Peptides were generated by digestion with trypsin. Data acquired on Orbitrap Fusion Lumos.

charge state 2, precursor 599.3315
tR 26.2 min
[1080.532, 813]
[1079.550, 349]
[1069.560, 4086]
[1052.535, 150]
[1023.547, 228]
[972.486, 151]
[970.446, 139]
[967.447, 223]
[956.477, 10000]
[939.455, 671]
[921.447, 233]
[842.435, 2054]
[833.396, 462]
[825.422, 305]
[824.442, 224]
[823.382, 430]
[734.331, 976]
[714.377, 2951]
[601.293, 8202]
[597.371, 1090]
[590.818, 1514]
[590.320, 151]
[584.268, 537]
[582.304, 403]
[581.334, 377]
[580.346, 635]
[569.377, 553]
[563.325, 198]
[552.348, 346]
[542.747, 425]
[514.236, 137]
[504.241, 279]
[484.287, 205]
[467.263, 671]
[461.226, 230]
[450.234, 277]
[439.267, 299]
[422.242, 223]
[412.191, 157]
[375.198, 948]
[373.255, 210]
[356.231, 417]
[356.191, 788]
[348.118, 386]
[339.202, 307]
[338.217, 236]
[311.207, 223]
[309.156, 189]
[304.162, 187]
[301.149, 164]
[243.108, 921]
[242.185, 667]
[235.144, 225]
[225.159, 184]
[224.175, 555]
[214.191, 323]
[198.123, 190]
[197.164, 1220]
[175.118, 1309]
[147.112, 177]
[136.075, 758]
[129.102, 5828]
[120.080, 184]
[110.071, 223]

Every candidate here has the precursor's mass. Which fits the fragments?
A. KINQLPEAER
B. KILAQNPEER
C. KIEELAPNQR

Final answer: A, KINQLPEAER. Matched ions (b and y): 15 for A, 6 for B and 5 for C.

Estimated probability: 99%
Labelled peaks:
175.118  y1
214.191  a2
224.175  b2-H2O
225.159  b2-NH3
242.185  b2
243.108  internal NQ
301.149  y5++
304.162  y2
338.217  b3-H2O
339.202  b3-NH3
356.191  internal INQ
356.231  b3
375.198  y3
467.263  b4-NH3
484.287  b4
504.241  y4
569.377  a5
580.346  b5-NH3
584.268  y5-NH3
590.818  precursor-NH3++
597.371  b5
601.293  y5
714.377  y6
842.435  y7
939.455  y8-NH3
956.477  y8
1023.547  b9
1052.535  y9-NH3
1069.560  y9